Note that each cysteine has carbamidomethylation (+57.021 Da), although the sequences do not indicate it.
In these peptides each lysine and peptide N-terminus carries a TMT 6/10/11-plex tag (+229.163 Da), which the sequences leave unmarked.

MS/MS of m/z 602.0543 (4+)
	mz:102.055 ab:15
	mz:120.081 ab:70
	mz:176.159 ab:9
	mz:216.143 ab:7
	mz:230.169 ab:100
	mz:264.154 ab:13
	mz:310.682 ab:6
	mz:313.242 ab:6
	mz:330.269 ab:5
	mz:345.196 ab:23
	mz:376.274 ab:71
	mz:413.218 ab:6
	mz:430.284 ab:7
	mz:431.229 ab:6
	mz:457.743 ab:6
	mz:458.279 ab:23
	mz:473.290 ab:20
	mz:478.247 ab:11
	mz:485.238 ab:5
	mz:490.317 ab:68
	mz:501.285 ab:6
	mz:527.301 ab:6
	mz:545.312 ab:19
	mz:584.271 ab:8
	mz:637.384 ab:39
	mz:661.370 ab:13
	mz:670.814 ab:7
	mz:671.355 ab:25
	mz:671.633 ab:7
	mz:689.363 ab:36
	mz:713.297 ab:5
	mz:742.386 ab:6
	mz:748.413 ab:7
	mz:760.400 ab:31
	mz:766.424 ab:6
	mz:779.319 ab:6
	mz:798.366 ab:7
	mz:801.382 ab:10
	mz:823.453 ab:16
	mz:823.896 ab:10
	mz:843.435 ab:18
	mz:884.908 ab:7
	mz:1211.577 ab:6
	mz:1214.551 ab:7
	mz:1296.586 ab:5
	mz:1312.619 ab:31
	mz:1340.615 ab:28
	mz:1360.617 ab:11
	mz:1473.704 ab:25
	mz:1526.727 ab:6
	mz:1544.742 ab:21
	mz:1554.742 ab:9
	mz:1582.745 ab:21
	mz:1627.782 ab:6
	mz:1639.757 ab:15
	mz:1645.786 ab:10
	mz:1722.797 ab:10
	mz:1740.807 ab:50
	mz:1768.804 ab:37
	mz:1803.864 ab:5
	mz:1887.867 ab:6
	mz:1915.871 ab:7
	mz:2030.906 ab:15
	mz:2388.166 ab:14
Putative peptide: DLSGSATALQELEGEFNK and a potassium ion in place of a proton (+37.956 Da), position not fixed by the fragments (prob. 90%)
Protein's organism: Nematostella vectensis
Interpreted peaks:
	mz:102.055 ab:15 <immonium E>
	mz:120.081 ab:70 <immonium F>
	mz:176.159 ab:9 <?>
	mz:216.143 ab:7 <?>
	mz:230.169 ab:100 <tag ion>
	mz:264.154 ab:13 <?>
	mz:310.682 ab:6 <y3-NH3 2+>
	mz:313.242 ab:6 <?>
	mz:330.269 ab:5 <?>
	mz:345.196 ab:23 <b1>
	mz:376.274 ab:71 <y1>
	mz:413.218 ab:6 <?>
	mz:430.284 ab:7 <a2>
	mz:431.229 ab:6 <?>
	mz:457.743 ab:6 <?>
	mz:458.279 ab:23 <b2>
	mz:473.290 ab:20 <y2-NH3>
	mz:478.247 ab:11 <?>
	mz:485.238 ab:5 <?>
	mz:490.317 ab:68 <y2>
	mz:501.285 ab:6 <?>
	mz:527.301 ab:6 <b3-H2O>
	mz:545.312 ab:19 <b3>
	mz:584.271 ab:8 <?>
	mz:637.384 ab:39 <y3>
	mz:661.370 ab:13 <a5>
	mz:670.814 ab:7 <?>
	mz:671.355 ab:25 <b5-H2O>
	mz:671.633 ab:7 <?>
	mz:689.363 ab:36 <b5>
	mz:713.297 ab:5 <?>
	mz:742.386 ab:6 <b6-H2O>
	mz:748.413 ab:7 <y4-H2O>
	mz:760.400 ab:31 <b6>
	mz:766.424 ab:6 <y4>
	mz:779.319 ab:6 <?>
	mz:798.366 ab:7 <?>
	mz:801.382 ab:10 <?>
	mz:823.453 ab:16 <y5>
	mz:823.896 ab:10 <?>
	mz:843.435 ab:18 <b7-H2O>
	mz:884.908 ab:7 <?>
	mz:1211.577 ab:6 <?>
	mz:1214.551 ab:7 <y8-H2O>
	mz:1296.586 ab:5 <?>
	mz:1312.619 ab:31 <a11>
	mz:1340.615 ab:28 <b11>
	mz:1360.617 ab:11 <y9>
	mz:1473.704 ab:25 <y10>
	mz:1526.727 ab:6 <y11-H2O>
	mz:1544.742 ab:21 <y11>
	mz:1554.742 ab:9 <a13>
	mz:1582.745 ab:21 <b13>
	mz:1627.782 ab:6 <y12-H2O>
	mz:1639.757 ab:15 <b14>
	mz:1645.786 ab:10 <y12>
	mz:1722.797 ab:10 <?>
	mz:1740.807 ab:50 <a15>
	mz:1768.804 ab:37 <b15>
	mz:1803.864 ab:5 <y14>
	mz:1887.867 ab:6 <?>
	mz:1915.871 ab:7 <b16>
	mz:2030.906 ab:15 <?>
	mz:2388.166 ab:14 <?>

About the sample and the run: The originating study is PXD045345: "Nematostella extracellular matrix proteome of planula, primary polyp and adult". The sample comes from Nematostella vectensis. Conditions of this sample: material: decellularized mesoglea (extracellular matrix). The digestion used trypsin. The peptides were measured on Q Exactive.